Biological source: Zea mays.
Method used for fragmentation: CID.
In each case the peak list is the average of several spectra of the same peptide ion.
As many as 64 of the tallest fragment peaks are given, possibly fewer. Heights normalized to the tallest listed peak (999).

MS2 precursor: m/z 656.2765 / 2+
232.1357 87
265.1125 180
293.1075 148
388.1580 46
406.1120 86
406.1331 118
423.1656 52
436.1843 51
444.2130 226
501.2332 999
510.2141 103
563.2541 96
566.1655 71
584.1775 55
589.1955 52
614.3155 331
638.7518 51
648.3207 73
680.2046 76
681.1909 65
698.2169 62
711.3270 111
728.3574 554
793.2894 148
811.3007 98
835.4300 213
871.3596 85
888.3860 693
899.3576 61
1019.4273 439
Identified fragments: [(232.1357, "y2"), (265.1125, "a2"), (293.1075, "b2"), (388.1580, "C(cam)NL internal"), (406.1120, "MC(cam)N internal"), (406.1331, "b3-H2O"), (436.1843, "y8-NH3++"), (444.2130, "y4"), (501.2332, "y5"), (510.2141, "y9++"), (566.1655, "b4-H2O"), (584.1775, "b4"), (614.3155, "y6"), (680.2046, "b5-H2O"), (681.1909, "b5-NH3"), (698.2169, "b5"), (711.3270, "y7-NH3"), (728.3574, "y7"), (793.2894, "b6-H2O"), (811.3007, "b6"), (871.3596, "y8-NH3"), (888.3860, "y8"), (1019.4273, "y9")]
Sequence: EYMC(cam)NLGPDGR (0.99)
Mods: carbamidomethylation on C4
Chemical formula: C53H82N16O19S2
Calculated monoisotopic mass: 1310.5384 Da
Bond coverage: 7 of 10
Residues the ladder does not order: E1-Y2, P8-D9, G10-R11